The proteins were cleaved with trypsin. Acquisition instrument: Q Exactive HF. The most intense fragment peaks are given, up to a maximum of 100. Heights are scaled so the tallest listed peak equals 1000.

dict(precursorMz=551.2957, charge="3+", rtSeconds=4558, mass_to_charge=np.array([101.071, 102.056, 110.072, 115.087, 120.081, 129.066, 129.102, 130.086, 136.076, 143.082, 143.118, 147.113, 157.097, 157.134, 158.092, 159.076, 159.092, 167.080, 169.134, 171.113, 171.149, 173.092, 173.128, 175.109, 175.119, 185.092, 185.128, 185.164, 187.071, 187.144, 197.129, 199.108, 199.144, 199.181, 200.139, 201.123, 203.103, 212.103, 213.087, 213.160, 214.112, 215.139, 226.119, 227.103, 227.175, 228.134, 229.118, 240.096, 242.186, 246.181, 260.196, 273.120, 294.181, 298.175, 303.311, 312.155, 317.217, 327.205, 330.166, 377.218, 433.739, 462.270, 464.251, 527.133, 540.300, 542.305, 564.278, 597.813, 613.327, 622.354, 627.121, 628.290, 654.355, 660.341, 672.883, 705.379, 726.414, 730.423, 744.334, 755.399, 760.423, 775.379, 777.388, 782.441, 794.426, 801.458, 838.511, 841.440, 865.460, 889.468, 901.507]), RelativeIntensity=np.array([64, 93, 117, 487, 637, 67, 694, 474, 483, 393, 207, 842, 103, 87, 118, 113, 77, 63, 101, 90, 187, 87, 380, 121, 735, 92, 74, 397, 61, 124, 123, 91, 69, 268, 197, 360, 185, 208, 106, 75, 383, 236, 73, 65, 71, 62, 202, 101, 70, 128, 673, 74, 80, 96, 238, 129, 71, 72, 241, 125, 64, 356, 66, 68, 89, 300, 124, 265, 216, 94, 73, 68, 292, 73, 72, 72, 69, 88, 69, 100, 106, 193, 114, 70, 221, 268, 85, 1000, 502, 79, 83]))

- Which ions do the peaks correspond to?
    147.11 y1 +K
  294.18 y2 +F
  462.27 y4 +PA
  794.43 y7 +GM[Oxidation]K
  865.46 y8 +A
  540.30 y10++ +TL
  597.81 y11++ +D
  654.36 y12++ +L
  755.40 y14++ +TT
  143.08 b2 +AA
  129.10 y1-H2O
  130.09 y1-NH3
  730.42 y7-CH4SO
  801.46 y8-CH4SO
  622.35 y12-CH4SO++
  226.12 b3-H2O
  115.09 a2
  312.16 int TLD-H2O
  330.17 int TLD
  120.08 imm. F

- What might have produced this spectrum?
  * AATTLDTLAGM[Oxidation]KPAFK | very high, 99%

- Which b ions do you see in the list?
  b2.

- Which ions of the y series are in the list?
  y1, y2, y4, y7, y8, y10, y11, y12 and y14.

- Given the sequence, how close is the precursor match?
  Calculation gives m/z 551.2956, hence an error of +0.1 ppm.

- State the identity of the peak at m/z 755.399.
  The ion y14++ accounts for m/z 755.399: the last 14 residues (TTLDTLAGMKPAFK), charge 2+.